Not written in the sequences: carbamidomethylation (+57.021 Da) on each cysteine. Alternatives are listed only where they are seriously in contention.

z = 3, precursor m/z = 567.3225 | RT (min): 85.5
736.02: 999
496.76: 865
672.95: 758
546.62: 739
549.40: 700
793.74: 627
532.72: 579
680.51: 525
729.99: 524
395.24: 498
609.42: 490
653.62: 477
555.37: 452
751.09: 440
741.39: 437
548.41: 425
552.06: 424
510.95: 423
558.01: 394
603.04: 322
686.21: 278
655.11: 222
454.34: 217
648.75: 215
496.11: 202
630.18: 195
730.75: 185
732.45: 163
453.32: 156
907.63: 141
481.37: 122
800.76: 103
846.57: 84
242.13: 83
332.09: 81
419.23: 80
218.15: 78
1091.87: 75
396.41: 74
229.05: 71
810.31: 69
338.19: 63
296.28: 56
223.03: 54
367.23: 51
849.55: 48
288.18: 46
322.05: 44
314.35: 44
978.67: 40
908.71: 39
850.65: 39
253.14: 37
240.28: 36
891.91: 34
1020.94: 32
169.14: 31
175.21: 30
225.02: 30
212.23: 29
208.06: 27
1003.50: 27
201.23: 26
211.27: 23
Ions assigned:
175.21	y1 +R
338.19	y2 +Y
395.24	y3 +G
496.11	y4 +T
609.42	y5 +L
680.51	y6 +A
729.99	y13 2+
242.13	b2 +LQ
907.63	b8
454.34	b8 2+
510.95	b9 2+ +L
1091.87	b10 +A
546.62	b10 2+
603.04	b11 2+ +L
653.62	b12 2+ +T
793.74	y7 or y14 2+
396.41	y3 isotope
908.71	b8 isotope
Possible identities:
#1 LQGKLGYFLALTGYR (confident, 99%)
Precursor mass error: -0.0 ppm | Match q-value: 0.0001 | Neutral mass: 1698.946 Da | Stretches of unproven order: L1-Q2, G3-F8

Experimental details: Enzymatic digestion was performed using trypsin. Fragment masses are of low resolution, good to about 0.5 m/z.